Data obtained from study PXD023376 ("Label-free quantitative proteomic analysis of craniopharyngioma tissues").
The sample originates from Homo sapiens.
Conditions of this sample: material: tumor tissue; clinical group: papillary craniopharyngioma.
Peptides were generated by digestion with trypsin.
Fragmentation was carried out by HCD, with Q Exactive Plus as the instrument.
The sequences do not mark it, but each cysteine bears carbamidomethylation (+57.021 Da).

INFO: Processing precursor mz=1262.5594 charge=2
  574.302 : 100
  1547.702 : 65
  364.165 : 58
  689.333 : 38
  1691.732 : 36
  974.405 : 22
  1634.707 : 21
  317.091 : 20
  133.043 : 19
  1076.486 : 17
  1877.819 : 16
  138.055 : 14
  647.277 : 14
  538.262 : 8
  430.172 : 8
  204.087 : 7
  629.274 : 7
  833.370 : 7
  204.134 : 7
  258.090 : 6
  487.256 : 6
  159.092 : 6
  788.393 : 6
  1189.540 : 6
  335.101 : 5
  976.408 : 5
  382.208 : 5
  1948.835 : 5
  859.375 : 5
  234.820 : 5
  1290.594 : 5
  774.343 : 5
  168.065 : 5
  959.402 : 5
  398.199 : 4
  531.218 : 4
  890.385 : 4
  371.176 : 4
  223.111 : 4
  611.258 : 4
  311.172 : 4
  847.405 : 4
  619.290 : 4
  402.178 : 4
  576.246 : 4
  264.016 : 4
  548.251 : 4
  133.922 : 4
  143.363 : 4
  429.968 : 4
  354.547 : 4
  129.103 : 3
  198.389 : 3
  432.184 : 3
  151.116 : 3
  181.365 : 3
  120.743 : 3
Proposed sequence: CSSLGAAWGSPCTLCQVDPICGK
How sure: 99%
Alternatives: none close
PTMs: only the fixed ones; Bond coverage: 13 of 22; Protein's organism: Homo sapiens; Precursor neutral mass: 2523.104 Da; Residues whose order the peaks leave open: C1-S3, L4-A6, P11-C12, T13-L14, C15-Q16, P19-I20, G22-K23
Matched peaks:
574.302 → y5
1547.702 → y13
364.165 → y3
689.333 → y6
1691.732 → y15
1634.707 → y14
317.091 → b3-H2O
133.043 → a1
1076.486 → y9
1877.819 → y16
647.277 → b7
430.172 → b4-H2O
629.274 → b7-H2O
833.370 → b8
204.134 → y2
258.090 → int(PC)
159.092 → Imm-W
788.393 → y7
335.101 → b3
1948.835 → y17
1290.594 → y11
774.343 → y13 2+
959.402 → b10-H2O
890.385 → b9
371.176 → int(PIC)
619.290 → a7
402.178 → int(LCQ)
576.246 → b6
548.251 → a6
129.103 → y1-H2O